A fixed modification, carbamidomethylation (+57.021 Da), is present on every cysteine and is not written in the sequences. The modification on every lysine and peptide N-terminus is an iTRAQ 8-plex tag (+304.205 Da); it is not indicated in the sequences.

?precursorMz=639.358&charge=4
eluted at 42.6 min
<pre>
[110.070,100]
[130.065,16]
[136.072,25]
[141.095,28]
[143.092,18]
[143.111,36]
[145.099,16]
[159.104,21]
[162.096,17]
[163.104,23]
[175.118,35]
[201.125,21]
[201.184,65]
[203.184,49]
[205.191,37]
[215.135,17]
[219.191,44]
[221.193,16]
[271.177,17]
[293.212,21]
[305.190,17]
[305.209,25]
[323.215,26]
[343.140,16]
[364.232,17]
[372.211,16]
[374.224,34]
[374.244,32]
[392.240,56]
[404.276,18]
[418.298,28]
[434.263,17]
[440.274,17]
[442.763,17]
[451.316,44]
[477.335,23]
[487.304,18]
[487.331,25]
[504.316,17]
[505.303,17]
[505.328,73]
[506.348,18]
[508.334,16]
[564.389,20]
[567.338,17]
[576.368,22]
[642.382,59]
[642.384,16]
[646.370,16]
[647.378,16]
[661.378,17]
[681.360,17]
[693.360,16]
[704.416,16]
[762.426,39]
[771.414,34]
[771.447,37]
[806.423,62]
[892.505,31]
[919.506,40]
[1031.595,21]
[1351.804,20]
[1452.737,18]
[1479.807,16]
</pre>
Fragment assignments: 110.070 (imm(H)), 175.118 (y1), 271.177 (y2-NH3), 392.240 (b1), 442.763 (b5(2+)), 477.335 (a2), 505.328 (b2), 642.384 (b3), 762.426 (y11(2+)), 806.423 (y7), 892.505 (y13(2+)), 919.506 (y8), 1031.595 (b6), 1351.804 (y9)
Best candidate: SLHELFGDKLCTVASLR (confidence 99%)
Calculated mass: 2553.4199 Da | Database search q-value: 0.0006 | Protein: Albumin (ALB, A0ABI7XGQ1) | Residues: 89-105 | Precursor neutral mass: 2553.403 Da | Order not fixed by the main ion series: G7-D8, C11-L16

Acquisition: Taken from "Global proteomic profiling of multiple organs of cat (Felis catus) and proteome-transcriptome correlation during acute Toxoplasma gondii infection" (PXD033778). Sample organism: Felis catus. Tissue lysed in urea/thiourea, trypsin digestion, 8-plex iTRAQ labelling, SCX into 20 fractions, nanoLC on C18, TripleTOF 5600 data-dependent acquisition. Recorded for this sample: time: 7 days post-infection. The proteins were cleaved with trypsin. Instrument used: TripleTOF 5600.